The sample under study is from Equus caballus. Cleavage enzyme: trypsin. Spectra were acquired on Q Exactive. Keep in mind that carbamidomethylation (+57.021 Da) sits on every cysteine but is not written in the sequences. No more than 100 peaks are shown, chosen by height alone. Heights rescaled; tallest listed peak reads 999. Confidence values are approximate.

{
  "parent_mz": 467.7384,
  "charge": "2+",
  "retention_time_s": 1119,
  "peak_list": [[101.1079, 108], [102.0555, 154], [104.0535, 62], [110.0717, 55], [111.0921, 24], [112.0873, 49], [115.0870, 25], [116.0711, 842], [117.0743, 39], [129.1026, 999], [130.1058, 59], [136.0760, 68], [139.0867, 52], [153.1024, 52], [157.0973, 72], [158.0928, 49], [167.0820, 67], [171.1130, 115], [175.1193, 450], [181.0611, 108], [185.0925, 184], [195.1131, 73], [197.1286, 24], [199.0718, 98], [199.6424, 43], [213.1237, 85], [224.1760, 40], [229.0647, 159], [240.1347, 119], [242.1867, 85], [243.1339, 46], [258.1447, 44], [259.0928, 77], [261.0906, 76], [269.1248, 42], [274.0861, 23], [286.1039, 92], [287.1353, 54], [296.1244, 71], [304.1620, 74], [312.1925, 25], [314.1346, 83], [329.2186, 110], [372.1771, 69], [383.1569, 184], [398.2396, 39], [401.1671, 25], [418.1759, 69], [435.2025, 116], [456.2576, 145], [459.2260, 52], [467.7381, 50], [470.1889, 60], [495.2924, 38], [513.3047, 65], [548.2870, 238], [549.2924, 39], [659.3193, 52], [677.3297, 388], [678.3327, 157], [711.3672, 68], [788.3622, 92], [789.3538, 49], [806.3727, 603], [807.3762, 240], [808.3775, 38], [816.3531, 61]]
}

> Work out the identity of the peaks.
175.1193 y1, 304.1620 y2, 435.2025 y3, 548.2870 y4, 677.3297 y5, 806.3727 y6, 258.1447 b2, 158.0928 y1-NH3, 287.1353 y2-NH3, 418.1759 y3-NH3, 659.3193 y5-H2O, 788.3622 y6-H2O, 240.1347 b2-H2O, 101.1079 a1, 459.2260 precursor-NH3++, 467.7381 precursor++, 372.1771 int(EEL), 102.0555 imm E, 104.0535 imm M, 112.0873 imm R-NH3, 549.2924 y4 iso1, 678.3327 y5 iso1, 807.3762 y6 iso1, 808.3775 y6 iso2

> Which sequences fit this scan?
KEELMER, firm, 99%

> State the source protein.
Radixin (RDX, A0A3Q2HBH2), residues 344 to 350; number of other genes with the same peptide: 1.